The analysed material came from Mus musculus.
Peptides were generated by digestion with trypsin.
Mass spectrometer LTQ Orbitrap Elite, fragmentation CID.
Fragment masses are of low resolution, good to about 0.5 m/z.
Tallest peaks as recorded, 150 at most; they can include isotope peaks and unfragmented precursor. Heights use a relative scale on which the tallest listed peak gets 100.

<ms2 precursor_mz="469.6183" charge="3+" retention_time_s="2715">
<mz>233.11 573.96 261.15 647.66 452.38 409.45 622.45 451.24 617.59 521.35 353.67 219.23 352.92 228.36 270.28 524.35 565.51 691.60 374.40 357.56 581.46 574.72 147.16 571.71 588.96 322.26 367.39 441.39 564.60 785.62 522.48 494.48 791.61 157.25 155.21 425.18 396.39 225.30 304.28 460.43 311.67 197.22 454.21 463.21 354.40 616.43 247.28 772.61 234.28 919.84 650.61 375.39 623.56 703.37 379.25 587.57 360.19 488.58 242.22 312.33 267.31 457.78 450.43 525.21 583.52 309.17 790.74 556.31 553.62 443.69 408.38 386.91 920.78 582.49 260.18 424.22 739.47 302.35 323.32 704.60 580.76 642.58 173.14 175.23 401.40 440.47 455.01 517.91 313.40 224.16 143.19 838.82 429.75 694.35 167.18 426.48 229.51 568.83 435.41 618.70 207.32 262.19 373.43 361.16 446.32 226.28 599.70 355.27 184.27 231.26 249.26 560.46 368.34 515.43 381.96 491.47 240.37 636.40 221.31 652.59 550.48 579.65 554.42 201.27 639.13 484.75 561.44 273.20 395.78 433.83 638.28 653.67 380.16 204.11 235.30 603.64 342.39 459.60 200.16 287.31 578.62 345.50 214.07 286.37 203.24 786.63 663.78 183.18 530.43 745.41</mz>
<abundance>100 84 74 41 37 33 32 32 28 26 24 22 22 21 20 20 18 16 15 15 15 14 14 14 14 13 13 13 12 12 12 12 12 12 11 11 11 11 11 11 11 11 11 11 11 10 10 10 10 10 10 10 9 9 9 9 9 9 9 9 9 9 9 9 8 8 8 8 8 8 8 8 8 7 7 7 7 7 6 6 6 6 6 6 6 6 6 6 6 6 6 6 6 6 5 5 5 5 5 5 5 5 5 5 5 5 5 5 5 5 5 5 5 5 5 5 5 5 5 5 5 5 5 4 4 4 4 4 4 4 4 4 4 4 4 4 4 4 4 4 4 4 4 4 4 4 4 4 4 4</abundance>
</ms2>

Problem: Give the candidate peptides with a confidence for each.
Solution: LFVKEPATFVKK
Match confidence: high
Runners-up: none found

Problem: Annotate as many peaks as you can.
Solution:
- y1, 147.16
- a2, 233.11
- b2, 261.15
- b3, 360.19
- y3, 374.40
- y8²⁺, 460.43
- y4, 521.35
- y4 isotope, 522.48
- y9²⁺, 524.35
- y10²⁺, 573.96
- y5, 622.45
- y5 isotope, 623.56
- y11²⁺, 647.66